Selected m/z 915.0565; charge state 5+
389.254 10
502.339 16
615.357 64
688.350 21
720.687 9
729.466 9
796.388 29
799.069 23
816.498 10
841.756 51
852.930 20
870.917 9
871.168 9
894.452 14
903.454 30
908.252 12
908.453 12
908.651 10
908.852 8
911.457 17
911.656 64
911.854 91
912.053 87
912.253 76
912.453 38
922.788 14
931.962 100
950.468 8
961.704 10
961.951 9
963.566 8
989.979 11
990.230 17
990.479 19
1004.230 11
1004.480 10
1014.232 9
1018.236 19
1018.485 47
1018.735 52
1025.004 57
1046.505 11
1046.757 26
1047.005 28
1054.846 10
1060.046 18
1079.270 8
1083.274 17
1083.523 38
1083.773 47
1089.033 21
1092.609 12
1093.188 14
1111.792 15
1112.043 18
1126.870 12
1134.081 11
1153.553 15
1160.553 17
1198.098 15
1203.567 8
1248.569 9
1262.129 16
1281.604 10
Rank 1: KLFIGGLSFETTDESLRSHFEQWGTLTDC[Carbamidomethyl]VVMRDPNTKR (99%)
Modifications: carbamidomethylation on C29; Monoisotopic mass: 4570.2373 Da; Backbone bonds with an ion: 19 of 38; Precursor neutral mass: 4570.246 Da; Order taken from the database: K1-F3, G5-L7, E14-H19, T27-D28, C29-D34, P35-R39
What each peak is:
  615.357 y5
  688.350 y11++
  796.388 y13++
  852.930 y14++
  903.454 y15++
  931.962 y16++
  1025.004 y17++
  1089.033 y18++
  1153.553 y19++
  1054.846 y26+++
  1093.188 y27+++
  1126.870 y28+++
  1160.553 y29+++
  1203.567 y30+++
  1281.604 y32+++
  389.254 b3
  502.339 b4
  729.466 b7
  816.498 b8
  963.566 b9
  1092.609 b10
  1060.046 b19++
  1198.098 b21++
  799.069 b21+++
  1262.129 b22++
  841.756 b22+++
  922.788 b24+++
  894.452 y15-H2O++
  911.457 parent-H2O^5
  911.656 parent-NH3^5
  911.854 parent-NH3^5 M+1
  912.053 parent-NH3^5 M+2
  912.253 parent-NH3^5 M+3

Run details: Taxonomy: Homo sapiens. Digest: trypsin. Fragmented using HCD.